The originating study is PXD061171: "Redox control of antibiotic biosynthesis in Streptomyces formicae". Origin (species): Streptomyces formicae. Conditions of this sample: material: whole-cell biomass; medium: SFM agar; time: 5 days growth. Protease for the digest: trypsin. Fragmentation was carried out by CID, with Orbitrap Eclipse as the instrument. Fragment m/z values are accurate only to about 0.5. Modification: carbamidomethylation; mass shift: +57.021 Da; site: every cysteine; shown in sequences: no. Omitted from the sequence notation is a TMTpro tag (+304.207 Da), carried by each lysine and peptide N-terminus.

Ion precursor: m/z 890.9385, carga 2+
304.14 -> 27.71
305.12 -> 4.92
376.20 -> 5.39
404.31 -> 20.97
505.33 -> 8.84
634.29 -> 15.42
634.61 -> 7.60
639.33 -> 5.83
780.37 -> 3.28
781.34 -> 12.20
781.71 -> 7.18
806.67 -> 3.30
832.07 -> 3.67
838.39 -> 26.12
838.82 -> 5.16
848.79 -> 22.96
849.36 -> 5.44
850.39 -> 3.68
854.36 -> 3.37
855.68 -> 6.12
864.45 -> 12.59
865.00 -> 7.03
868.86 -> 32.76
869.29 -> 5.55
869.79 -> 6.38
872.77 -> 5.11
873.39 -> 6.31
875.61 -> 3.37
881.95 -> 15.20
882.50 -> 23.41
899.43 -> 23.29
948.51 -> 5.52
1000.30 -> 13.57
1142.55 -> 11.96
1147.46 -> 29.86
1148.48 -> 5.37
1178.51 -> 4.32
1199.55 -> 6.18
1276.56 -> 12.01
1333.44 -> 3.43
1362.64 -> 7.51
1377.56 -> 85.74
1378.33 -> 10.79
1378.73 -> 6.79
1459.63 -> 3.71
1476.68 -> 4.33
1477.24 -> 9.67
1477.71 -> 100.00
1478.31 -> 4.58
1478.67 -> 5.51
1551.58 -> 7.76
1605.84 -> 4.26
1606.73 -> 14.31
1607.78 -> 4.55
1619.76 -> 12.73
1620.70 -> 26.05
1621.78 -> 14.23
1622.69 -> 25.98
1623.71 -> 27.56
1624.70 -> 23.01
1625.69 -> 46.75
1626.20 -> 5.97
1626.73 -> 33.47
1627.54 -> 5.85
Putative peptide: VTEFTPYGYDER
Confidence in the match: confident
Elemental formula: C75[13C]7H118N16[15N]2O26 | Precursor error: -0.9 ppm | Intensity explained: 50% | Bond coverage: 10 of 11 | Protein: Protein containing aminopeptidase domain (KY5_0152c, A0A291Q0F9) | Position in protein: 278-289 | Measured neutral mass: 1779.862 Da | Stretches of unproven order: P6-Y7
Peak assignments:
b10	1477.71
y11	1377.56
y9	1147.46
y2	304.14
b5	882.50
y7	899.43
b1	404.31
b3	634.29
parent-H2O^2	881.95
b11	1606.73
y8	1000.30
b5-H2O	864.45
b4	781.34
y10	1276.56
b7	1142.55
b2	505.33
b9	1362.64
b8	1199.55
y5	639.33
a1	376.20
y9+i	1148.48
b11+i	1607.78
b10-H2O	1459.63